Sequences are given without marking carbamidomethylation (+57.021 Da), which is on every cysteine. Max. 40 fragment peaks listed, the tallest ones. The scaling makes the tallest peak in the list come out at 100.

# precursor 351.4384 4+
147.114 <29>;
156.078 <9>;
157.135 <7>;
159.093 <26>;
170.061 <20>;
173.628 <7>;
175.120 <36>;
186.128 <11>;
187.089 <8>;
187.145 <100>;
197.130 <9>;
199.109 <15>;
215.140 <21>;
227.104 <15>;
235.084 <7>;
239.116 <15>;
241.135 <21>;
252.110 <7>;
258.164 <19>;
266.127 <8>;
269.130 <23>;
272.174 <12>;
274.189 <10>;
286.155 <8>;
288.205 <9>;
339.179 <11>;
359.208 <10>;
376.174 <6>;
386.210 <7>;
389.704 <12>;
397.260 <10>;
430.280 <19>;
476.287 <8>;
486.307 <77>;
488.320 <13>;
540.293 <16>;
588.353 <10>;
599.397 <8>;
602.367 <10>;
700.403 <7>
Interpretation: WVPEITHHQQK, confident, 99%
Elemental formula: C64H95N19O17; Monoisotopic mass: 1401.7153 Da; Precursor mass error: +6.5 ppm; Share of listed intensity explained: 19%; Backbone bonds with an ion: 5 of 10; Organism: Bombyx mori; Measured neutral mass: 1401.724 Da
Marked peaks: 147.114 y1, 540.293 y4, 339.179 y5²⁺, 389.704 y6²⁺, 286.155 b2, 386.210 y3-NH3, 258.164 a2, 159.093 imm. W

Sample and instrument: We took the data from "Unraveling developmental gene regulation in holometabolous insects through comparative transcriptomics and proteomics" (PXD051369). Species sampled: Bombyx mori. The digesting enzyme was trypsin. Acquired on Orbitrap Exploris 480 with HCD.